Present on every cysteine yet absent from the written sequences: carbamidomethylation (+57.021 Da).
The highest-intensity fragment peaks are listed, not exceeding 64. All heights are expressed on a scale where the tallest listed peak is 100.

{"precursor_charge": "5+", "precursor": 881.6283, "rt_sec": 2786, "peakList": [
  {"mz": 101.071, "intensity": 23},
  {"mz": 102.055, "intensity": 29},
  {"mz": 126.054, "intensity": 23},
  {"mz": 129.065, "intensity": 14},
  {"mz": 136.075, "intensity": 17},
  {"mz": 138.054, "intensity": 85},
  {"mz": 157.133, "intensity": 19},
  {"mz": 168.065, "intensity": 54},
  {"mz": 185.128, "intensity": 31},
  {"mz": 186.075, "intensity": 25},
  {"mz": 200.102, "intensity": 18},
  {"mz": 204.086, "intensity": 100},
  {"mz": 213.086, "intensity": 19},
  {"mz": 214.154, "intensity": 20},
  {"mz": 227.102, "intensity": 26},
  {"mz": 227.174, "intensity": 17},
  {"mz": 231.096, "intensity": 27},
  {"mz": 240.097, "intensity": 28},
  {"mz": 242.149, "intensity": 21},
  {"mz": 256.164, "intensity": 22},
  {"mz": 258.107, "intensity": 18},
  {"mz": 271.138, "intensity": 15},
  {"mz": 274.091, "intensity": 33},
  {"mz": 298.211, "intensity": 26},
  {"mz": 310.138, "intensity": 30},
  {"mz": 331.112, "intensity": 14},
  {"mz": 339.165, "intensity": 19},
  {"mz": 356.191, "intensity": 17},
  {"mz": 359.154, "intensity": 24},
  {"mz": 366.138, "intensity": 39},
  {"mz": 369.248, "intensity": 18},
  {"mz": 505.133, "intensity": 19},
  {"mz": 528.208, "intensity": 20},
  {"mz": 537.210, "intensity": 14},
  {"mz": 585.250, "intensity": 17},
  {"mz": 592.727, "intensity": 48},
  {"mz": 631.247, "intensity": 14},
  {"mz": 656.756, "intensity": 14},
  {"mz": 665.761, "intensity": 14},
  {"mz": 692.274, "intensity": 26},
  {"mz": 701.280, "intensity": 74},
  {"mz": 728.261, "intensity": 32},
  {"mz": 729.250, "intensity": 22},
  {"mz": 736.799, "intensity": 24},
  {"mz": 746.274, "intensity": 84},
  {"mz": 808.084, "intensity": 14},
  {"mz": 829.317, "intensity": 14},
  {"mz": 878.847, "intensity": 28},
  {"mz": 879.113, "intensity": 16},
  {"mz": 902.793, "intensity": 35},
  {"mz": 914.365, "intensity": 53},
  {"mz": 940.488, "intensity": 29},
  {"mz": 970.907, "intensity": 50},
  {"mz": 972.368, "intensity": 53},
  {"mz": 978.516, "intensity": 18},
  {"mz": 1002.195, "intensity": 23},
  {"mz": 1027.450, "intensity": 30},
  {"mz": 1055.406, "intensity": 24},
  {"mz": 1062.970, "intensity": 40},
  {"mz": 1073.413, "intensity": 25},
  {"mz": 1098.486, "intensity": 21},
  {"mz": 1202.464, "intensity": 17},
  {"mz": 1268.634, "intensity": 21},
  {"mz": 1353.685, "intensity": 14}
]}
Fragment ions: 1268.634: y20^2 | 879.113: y21^3 | 1353.685: y22^2 | 902.793: y22^3 | 940.488: y23^3 | 242.149: b2 | 356.191: b3 | 631.247: b5 | 746.274: b6 | 972.368: b8 | 1073.413: b9 | 1202.464: b10 | 339.165: b3-NH3 | 728.261: b6-H2O | 729.250: b6-NH3 | 1055.406: b9-H2O | 101.071: a1 | 214.154: a2 | 256.164: internal-AAL | 271.138: internal-QAA | 298.211: internal-ALL | 359.154: internal-TEQ | 369.248: internal-AALL | 505.133: internal-NCDD | 585.250: internal-PETEQ | 102.055: imm. E | 136.075: imm. Y
Possible peptides:
* QLNCDDPETEQAALLAVDYINSHIHQGYKHVLNQIDK(glut), 30%
* QLNCDDPETEQAALLAVDYINSHIHQGYK(glut)HVLNQIDK, 5%
Observed mass: 4403.105 Da

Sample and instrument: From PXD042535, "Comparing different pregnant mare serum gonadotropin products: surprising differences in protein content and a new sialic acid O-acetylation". In terms of species, the sample is from Equus caballus. The study compares the protein composition and the site-specific N-glycosylation of four commercial pregnant mare serum gonadotropin (equine chorionic gonadotropin) products by proteomics. Each product is one run, analysed for protein identification and glycopeptides. Recorded for this sample: material: pregnant mare serum gonadotropin product; product: company A. The proteins underwent trypsin digestion. Data were collected on Q Exactive.